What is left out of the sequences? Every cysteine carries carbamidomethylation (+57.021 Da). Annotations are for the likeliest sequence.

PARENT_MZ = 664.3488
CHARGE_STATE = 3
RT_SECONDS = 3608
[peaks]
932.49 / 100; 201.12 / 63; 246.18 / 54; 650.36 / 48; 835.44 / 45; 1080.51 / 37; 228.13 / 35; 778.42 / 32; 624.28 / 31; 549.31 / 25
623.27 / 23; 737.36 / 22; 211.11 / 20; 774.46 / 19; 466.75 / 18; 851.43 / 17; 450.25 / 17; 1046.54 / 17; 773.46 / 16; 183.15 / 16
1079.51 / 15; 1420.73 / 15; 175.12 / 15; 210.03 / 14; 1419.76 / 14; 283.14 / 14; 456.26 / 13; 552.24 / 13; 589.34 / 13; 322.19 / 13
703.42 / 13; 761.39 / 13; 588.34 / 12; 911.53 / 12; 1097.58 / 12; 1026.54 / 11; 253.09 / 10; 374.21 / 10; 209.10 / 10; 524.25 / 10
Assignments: 175.12 is y1, 201.12 is int TV, 211.11 is b2-NH3, 228.13 is b2, 283.14 is int PGQ, 322.19 is y2, 374.21 is int PIY, 450.25 is y3, 466.75 is y8++, 549.31 is y4, 650.36 is y5, 761.39 is y6-NH3, 778.42 is y6, 835.44 is y7, 932.49 is y8, 1046.54 is y9
Best hit: VQTDKPIYNPGQTVQFR
How sure: firm, 99%
Mods: none
Formula: C89H139N25O27
Precursor error: -1.3 ppm
Intensity explained: 53%
Bonds covered: 10 of 16
Precursor neutral mass: 1990.025 Da
Residues the ladder does not order: V1-Q2, T3-Y8

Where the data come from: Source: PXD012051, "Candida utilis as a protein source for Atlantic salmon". Sample species: Salmo salar. The sample: material: blood plasma. Protease for the digest: trypsin. Instrument = Q Exactive.